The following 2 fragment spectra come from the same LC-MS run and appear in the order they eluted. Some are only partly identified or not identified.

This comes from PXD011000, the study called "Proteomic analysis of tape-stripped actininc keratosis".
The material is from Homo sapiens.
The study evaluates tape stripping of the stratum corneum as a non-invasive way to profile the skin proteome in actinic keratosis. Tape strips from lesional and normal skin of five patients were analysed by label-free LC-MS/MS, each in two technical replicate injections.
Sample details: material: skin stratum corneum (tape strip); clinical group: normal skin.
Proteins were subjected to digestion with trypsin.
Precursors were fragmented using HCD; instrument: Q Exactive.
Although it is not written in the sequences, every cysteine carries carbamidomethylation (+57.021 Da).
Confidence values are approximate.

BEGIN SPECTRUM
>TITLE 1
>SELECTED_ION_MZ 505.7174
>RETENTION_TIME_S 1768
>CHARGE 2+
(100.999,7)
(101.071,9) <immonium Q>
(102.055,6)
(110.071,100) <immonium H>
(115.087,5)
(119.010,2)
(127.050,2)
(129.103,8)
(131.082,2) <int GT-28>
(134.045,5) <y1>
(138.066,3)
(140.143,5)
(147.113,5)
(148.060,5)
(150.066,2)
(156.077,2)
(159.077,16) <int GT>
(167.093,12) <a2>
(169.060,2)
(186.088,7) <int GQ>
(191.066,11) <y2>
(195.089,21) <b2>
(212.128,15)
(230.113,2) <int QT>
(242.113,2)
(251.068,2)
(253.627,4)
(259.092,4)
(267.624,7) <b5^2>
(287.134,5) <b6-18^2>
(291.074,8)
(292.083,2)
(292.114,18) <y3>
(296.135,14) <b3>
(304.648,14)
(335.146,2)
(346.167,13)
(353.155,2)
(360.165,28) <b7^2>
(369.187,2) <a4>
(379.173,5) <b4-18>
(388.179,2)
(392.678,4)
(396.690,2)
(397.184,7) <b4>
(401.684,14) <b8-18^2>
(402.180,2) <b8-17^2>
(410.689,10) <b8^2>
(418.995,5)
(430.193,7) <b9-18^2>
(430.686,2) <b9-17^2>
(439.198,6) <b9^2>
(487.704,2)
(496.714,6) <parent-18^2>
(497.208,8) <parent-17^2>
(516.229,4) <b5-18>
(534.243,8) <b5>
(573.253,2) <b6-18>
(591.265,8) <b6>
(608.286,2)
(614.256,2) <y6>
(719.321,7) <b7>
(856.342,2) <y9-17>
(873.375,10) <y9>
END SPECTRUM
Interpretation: HGTTHGQTGD (99%)
Modified residues: none
Calculated monoisotopic mass: 1009.4213 Da
Intensity explained: 73%
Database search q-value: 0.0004
Neutral mass: 1009.420 Da
Peptide ends: one end was not made by the enzyme

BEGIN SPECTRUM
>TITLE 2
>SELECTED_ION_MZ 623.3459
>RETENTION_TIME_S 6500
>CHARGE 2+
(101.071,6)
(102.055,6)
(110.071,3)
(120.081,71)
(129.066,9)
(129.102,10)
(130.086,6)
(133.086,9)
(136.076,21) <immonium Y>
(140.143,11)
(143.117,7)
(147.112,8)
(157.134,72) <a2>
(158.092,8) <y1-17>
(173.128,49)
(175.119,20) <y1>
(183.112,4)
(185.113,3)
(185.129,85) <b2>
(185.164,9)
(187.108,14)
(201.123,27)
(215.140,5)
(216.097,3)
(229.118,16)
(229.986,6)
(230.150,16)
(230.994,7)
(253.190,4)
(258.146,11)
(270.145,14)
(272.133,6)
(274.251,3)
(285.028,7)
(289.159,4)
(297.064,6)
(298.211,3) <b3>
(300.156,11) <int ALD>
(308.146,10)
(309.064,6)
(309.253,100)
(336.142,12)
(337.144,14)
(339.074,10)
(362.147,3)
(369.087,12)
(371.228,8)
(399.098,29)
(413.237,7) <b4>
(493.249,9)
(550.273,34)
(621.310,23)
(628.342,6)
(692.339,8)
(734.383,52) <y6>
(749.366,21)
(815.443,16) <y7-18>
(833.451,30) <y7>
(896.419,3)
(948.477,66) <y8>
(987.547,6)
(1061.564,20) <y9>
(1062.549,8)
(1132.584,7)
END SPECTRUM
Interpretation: LALDVE(-18.01)IATYR (55%); alternatively LALDVEIAT(-18.01)YR (30%)
Neutral mass: 1244.677 Da